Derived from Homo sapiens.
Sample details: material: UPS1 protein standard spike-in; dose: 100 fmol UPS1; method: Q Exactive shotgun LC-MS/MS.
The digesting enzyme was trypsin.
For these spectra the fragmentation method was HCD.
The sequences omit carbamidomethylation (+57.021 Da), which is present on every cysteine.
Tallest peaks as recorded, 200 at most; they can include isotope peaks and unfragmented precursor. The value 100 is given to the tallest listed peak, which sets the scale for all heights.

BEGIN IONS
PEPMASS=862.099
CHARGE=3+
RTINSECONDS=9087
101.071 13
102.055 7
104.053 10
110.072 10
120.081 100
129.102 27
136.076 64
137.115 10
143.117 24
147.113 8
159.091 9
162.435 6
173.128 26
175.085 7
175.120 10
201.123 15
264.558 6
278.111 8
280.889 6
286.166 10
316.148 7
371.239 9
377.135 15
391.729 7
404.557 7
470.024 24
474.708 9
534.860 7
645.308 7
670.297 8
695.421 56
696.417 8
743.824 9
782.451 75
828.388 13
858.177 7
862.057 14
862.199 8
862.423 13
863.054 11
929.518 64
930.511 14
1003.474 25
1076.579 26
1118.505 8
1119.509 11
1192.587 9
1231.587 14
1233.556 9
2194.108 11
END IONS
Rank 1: GLPYRATEN[+0.9840]DIYNFFSPLNPVR
Match confidence: 90%
PTMs: deamidation on N9 | Chemical formula: C119H174N30O35 | Bond coverage: 9 of 21 | Protein match: Heterogeneous nuclear ribonucleoprotein H (HNRNPH1, P31943) | Location: 295-316 | Protein's organism: Homo sapiens | Residues the ladder does not order: G1-N9, Y12-N13, P17-N19, P20-V21
Identified fragments: 102.055 = immonium E | 120.081 = immonium F | 136.076 = immonium Y | 143.117 = a2 | 175.120 = y1 | 278.111 = int. YN | 371.239 = y3 | 391.729 = y7++ | 695.421 = y6 | 696.417 = y6 13C | 782.451 = y7 | 828.388 = b14++ | 929.518 = y8 | 1003.474 = b9 | 1076.579 = y9 | 1118.505 = b10 | 1119.509 = b10 13C | 1231.587 = b11